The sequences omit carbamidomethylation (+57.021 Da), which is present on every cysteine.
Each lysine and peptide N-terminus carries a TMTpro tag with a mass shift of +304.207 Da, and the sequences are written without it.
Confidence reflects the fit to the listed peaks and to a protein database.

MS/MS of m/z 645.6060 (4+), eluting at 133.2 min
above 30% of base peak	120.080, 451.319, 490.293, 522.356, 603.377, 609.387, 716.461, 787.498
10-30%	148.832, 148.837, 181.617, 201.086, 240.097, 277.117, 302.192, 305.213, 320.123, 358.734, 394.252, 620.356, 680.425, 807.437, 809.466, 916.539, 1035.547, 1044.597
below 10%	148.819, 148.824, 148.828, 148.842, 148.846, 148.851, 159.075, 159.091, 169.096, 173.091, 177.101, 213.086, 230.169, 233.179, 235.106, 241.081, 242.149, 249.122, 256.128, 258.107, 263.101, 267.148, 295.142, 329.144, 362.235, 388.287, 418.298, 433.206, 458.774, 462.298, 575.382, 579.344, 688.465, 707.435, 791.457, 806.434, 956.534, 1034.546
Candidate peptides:
  GQLLAEQLGFDFFEASAK, probability 0.99
Mods: only the fixed ones; Chemical formula: C107[13C]14H185N23[15N]4O34; Precursor error: +0.8 ppm; Intensity explained: 72%; Protein's organism: Homo sapiens; Measured neutral mass: 2578.395 Da
Annotated peaks:
y1	451.319
y2	522.356
y3	609.387
y4	680.425
y5	809.466
y6	956.534
b1	362.235
b2	490.293
b3	603.377
b4	716.461
b5	787.498
b6	916.539
b7	1044.597
y5-H2O	791.457
a2	462.298
a3	575.382
a4	688.465
int. AS	159.075
int. AE-CO	173.091
int. AE	201.086
int. FD-CO	235.106
int. EQ-H2O	240.097
int. QL	242.149
int. FE-CO	249.122
int. EQ	258.107
int. FD	263.101
int. FF-CO	267.148
int. FE	277.117
int. FF	295.142
int. GFD	320.123
int. AEQ	329.144
int. LGFD	433.206
F immonium	120.080
tag ion	305.213

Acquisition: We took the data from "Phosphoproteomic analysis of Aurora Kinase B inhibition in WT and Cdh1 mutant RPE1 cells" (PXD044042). The analysed material came from Homo sapiens. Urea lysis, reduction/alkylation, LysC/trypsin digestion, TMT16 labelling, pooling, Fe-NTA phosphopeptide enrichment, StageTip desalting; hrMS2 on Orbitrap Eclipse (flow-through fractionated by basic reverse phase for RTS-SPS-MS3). Sample details: strain: RPE1; material: cells; tmt mix: wild type and Cdh1 mutant, barasertib and untreated. Protease for the digest: trypsin. How were the spectra acquired? On Orbitrap Eclipse, using HCD.